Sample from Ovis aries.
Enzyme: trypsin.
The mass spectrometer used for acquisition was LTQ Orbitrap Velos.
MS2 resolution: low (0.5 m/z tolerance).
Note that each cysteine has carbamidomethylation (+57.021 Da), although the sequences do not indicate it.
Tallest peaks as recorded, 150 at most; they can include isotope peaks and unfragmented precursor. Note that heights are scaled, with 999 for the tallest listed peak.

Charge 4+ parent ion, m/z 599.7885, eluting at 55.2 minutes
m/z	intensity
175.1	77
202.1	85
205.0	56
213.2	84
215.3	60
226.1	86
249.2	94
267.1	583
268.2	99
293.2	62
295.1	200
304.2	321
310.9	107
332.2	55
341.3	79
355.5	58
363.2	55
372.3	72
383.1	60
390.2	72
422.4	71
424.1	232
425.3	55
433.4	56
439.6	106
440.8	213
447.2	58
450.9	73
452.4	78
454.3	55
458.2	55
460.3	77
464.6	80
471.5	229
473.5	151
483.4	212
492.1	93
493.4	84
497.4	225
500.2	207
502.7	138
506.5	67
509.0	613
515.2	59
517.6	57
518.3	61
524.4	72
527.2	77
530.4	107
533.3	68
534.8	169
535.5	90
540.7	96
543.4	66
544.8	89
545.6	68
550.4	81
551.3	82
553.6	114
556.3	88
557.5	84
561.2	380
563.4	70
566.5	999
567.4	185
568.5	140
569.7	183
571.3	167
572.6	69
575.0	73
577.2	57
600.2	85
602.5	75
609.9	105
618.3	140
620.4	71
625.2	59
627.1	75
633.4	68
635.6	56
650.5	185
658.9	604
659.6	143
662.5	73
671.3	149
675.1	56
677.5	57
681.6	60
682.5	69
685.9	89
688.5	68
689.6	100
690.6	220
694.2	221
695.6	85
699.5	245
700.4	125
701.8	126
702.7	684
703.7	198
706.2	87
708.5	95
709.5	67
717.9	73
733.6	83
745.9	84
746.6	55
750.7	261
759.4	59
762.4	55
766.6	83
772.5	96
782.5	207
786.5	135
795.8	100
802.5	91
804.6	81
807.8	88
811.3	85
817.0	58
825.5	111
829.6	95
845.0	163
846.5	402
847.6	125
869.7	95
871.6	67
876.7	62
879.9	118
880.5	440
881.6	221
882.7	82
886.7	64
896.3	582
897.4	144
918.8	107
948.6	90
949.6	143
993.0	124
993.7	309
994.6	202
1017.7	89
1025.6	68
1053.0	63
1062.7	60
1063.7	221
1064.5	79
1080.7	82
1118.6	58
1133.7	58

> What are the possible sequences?
FFEHFGDLSNADAVM(ox)NNPKVK (near certain)

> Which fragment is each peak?
566.5  y10^2+
702.7  y13^2+
509.0  y9^2+
658.9  y12^2+
267.1  a2
880.5  b7
846.5  y7
561.2  b4
993.7  b8
699.5  y6
471.5  y4
497.4  b8^2+
881.6  b7 iso1
440.8  b7^2+
994.6  b8 iso1
295.1  b2
845.0  y16^2+
847.6  y7 iso1
700.4  y6 iso1
918.8  y17^2+
708.5  b5
633.4  b11^2+

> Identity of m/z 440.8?
The peak at m/z 440.8 comes from b7^2+, that is, the first 7 residues (FFEHFGD), charge 2+.

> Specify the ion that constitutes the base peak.
The peak at m/z 566.5 is the ion y10^2+, which here means the last 10 residues (DAVMNNPKVK), charge 2+.

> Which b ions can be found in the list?
b2, b4, b5, b7, b8 and b11.